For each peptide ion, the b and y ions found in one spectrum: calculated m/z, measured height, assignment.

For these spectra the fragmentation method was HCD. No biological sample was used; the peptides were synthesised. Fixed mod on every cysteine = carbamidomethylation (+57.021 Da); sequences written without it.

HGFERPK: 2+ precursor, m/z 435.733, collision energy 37
x=147.113 y=700 y1+
x=195.088 y=3401 b2+
x=244.166 y=2199 y2+
x=314.154 y=500 b5++
x=342.156 y=500 b3+
x=362.680 y=500 b6++
x=400.267 y=1000 y3+
x=471.199 y=300 b4+
x=529.309 y=800 y4+
x=627.300 y=100 b5+
x=676.378 y=1899 y5+
x=733.399 y=9999 y6+

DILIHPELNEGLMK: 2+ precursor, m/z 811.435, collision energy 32
x=147.113 y=1200 y1+
x=229.118 y=3999 b2+
x=278.153 y=1400 y2+
x=342.202 y=5097 b3+
x=448.259 y=900 y4+
x=455.286 y=800 b4+
x=515.766 y=700 y9++
x=577.301 y=200 y5+
x=584.295 y=3000 y10++
x=592.345 y=1999 b5+
x=616.320 y=200 b11++
x=640.837 y=300 y11++
x=689.398 y=300 b6+
x=691.344 y=500 y6+
x=697.379 y=800 y12++
x=753.921 y=400 y13++
x=804.428 y=800 y7+
x=931.525 y=300 b8+
x=933.471 y=700 y8+
x=1030.524 y=9999 y9+
x=1045.568 y=300 b9+
x=1167.583 y=3100 y10+
x=1174.610 y=200 b10+
x=1231.632 y=1200 b11+
x=1280.667 y=700 y11+
x=1344.716 y=1000 b12+
x=1475.756 y=200 b13+

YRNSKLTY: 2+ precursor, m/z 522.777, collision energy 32
x=182.081 y=4699 y1+
x=283.129 y=9999 y2+
x=320.172 y=500 b2+
x=325.174 y=1000 b5++
x=381.716 y=4899 b6++
x=432.240 y=6801 b7++
x=434.215 y=400 b3+
x=441.246 y=2600 y7++
x=521.247 y=1300 b4+
x=649.342 y=9501 b5+
x=762.426 y=7797 b6+
x=863.473 y=400 b7+
x=881.484 y=1200 y7+

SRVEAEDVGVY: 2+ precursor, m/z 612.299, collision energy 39
x=182.081 y=5898 y1+
x=244.140 y=500 b2+
x=281.150 y=400 y2+
x=336.669 y=200 b6++
x=394.183 y=200 b7++
x=472.251 y=1200 b4+
x=543.289 y=800 b5+
x=672.331 y=1100 b6+
x=787.358 y=9999 b7+
x=886.427 y=800 b8+
x=943.448 y=6699 b9+
x=1042.516 y=300 b10+

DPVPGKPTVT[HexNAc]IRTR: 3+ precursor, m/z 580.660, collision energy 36
x=175.119 y=300 y1+
x=213.087 y=3200 b2+
x=276.167 y=100 y2+
x=312.155 y=900 b3+
x=545.352 y=100 y4+
x=573.828 y=3000 y8++
x=637.875 y=400 y9++
x=666.386 y=1200 y10++
x=714.912 y=9999 y11++
x=764.446 y=600 y12++
x=1146.648 y=800 y8+

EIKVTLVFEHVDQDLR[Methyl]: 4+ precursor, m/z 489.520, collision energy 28
x=189.135 y=600 y1+
x=302.219 y=6298 y2+
x=417.246 y=600 y3+
x=424.551 y=200 y10+++
x=448.733 y=5000 y7++
x=470.297 y=300 b4+
x=513.254 y=2300 y8++
x=545.304 y=900 y4+
x=571.345 y=1100 b5+
x=586.788 y=9999 y9++
x=636.323 y=4799 y10++
x=660.331 y=2900 y5+
x=684.429 y=1400 b6+
x=692.865 y=500 y11++
x=743.388 y=300 y12++
x=759.400 y=2800 y6+
x=896.458 y=1200 y7+
x=1025.501 y=500 y8+

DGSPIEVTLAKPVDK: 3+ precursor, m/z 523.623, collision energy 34
x=147.113 y=7034 y1+
x=173.056 y=9999 b2+
x=229.634 y=370 y4++
x=260.088 y=5370 b3+
x=262.140 y=2963 y2+
x=293.682 y=370 y5++
x=329.200 y=370 y6++
x=357.140 y=555 b4+
x=361.208 y=185 y3+
x=385.742 y=926 y7++
x=436.266 y=2222 y8++
x=458.261 y=9809 y4+
x=470.225 y=370 b5+
x=485.800 y=2222 y9++
x=550.322 y=5556 y10++
x=586.356 y=2592 y5+
x=599.267 y=370 b6+
x=606.864 y=4629 y11++
x=655.390 y=8887 y12++
x=657.393 y=4258 y6+
x=698.906 y=926 y13++
x=727.417 y=926 y14++
x=770.477 y=2036 y7+
x=871.525 y=3517 y8+
x=970.593 y=1667 y9+
x=1099.636 y=2036 y10+
x=1212.720 y=185 y11+

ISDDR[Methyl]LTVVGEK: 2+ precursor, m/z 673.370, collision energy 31
x=147.113 y=5698 y1+
x=201.123 y=500 b2+
x=276.155 y=1600 y2+
x=333.177 y=8798 y3+
x=408.217 y=300 b7++
x=432.245 y=3401 y4+
x=458.285 y=3899 y8++
x=515.798 y=9999 y9++
x=531.314 y=500 y5+
x=573.312 y=1200 y10++
x=601.294 y=500 b5+
x=616.828 y=3401 y11++
x=632.361 y=300 y6+
x=714.378 y=400 b6+
x=745.445 y=600 y7+
x=815.426 y=2500 b7+
x=914.494 y=5497 b8+
x=1013.563 y=7402 b9+
x=1070.584 y=4499 b10+
x=1199.627 y=6899 b11+
x=1232.648 y=500 y11+

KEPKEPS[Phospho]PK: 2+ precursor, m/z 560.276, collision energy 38
x=147.113 y=3610 y1+
x=244.166 y=6942 y2+
x=258.145 y=4166 b2+
x=355.198 y=2222 b3+
x=411.164 y=555 y3+
x=431.707 y=3054 y7++
x=508.217 y=3610 y4+
x=612.335 y=1388 b5+
x=862.407 y=9999 y7+
x=973.439 y=833 b8+